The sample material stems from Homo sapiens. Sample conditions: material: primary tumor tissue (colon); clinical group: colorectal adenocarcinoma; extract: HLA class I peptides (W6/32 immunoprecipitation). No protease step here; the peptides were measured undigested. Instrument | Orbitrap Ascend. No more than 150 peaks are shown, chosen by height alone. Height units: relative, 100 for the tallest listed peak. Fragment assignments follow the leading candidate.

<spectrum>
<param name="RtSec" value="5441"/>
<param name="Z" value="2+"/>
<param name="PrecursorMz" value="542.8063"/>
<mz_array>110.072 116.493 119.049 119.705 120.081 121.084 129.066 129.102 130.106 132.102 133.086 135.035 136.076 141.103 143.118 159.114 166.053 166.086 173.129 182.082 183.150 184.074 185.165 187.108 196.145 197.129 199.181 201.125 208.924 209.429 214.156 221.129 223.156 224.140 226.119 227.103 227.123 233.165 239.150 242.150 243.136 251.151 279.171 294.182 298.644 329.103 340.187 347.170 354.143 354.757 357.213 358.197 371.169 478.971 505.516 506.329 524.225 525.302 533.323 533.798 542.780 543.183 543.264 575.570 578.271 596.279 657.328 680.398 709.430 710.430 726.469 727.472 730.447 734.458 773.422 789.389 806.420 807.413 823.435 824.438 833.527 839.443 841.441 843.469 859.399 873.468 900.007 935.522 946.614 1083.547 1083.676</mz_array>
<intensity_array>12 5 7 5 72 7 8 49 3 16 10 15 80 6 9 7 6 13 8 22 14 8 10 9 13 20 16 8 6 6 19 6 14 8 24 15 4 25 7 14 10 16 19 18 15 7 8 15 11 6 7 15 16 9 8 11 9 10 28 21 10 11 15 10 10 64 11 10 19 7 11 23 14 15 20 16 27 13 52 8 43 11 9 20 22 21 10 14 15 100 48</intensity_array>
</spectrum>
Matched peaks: 136.076 [immonium Y] | 120.081 [immonium F] | 533.798 [p-H2O++] | 843.469 [y7] | 773.422 [b7-H2O] | 214.156 [a2] | 294.182 [y2] | 242.150 [b2] | 166.086 [y1] | 506.329 [y4] | 680.398 [y6] | 224.140 [b2-H2O] | 121.084 [immonium F M+1]
Call: QLYSSLVKF (confident, 98%)
PTMs: none | Theoretical neutral mass: 1083.5964 Da | Share of listed intensity explained: 20% | Cleavages seen: 5 of 8 | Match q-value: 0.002 | Order not shown by the fragments: Q1-L2, L6-V7